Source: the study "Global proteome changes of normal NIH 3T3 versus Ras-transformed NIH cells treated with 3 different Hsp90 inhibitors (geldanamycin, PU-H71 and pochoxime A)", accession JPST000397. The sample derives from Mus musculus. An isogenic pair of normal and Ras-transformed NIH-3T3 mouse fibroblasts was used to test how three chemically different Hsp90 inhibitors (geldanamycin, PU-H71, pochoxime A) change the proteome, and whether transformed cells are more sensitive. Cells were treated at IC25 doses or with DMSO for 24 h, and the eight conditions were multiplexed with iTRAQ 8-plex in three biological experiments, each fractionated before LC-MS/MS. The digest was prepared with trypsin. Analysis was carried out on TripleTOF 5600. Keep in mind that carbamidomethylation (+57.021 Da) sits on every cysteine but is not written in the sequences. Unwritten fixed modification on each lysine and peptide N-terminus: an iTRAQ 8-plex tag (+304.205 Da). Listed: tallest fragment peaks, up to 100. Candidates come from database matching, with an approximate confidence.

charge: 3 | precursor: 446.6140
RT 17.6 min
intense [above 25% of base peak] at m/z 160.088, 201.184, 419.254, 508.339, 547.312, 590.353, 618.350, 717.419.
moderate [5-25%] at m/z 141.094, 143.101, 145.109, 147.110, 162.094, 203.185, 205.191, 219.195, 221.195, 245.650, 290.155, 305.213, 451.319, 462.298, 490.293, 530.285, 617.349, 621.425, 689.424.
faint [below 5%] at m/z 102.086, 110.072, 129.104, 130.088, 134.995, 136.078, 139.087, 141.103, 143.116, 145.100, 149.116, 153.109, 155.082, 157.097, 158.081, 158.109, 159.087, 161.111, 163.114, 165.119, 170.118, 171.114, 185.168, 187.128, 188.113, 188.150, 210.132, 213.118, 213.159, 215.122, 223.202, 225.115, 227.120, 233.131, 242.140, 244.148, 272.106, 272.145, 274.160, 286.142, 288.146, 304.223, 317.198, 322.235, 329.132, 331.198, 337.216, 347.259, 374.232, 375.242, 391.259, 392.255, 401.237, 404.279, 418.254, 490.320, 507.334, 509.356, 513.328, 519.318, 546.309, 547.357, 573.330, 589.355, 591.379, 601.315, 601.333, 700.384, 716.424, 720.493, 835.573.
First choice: NAGAVIGK - high
Modified residues: only the fixed ones
Theoretical neutral mass: 1336.8288 Da
Error: -6.4 ppm
Intensity explained: 60%
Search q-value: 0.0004
Species: Mus musculus
Order not shown by the fragments: none
What each peak is: 451.319: y1 +K, 508.339: y2 +G, 621.425: y3 +I, 720.493: y4 +V, 419.254: b1 +N, 490.293: b2 +A, 547.312: b3 +G, 618.350: b4 +A, 717.419: b5 +V, 530.285: b3-NH3, 700.384: b5-NH3, 391.259: a1, 462.298: a2, 519.318: a3, 590.353: a4, 689.424: a5, 143.116: internal AV-CO, 171.114: internal AV, 213.159: internal VI, 305.213: whole tag